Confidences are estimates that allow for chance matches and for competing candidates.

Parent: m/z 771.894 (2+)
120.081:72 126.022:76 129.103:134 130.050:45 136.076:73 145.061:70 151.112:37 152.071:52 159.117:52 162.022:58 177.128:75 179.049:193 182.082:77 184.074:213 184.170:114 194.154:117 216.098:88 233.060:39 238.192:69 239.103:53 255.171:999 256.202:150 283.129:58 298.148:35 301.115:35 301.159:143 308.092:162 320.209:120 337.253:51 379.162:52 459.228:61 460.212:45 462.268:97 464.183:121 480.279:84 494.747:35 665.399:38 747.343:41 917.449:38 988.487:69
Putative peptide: SDKLQAGTVFVNTY (0.60)
Observed mass: 1541.773 Da
Fragment ions: y1 at 182.082 | immonium Y at 136.076 | immonium F at 120.081 | y2 at 283.129 | y3-H2O at 379.162

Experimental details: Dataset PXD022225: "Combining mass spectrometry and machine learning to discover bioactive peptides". The sample was prepared from Mus musculus. No protease digestion was performed before the peptides were measured. Dissociation method: HCD.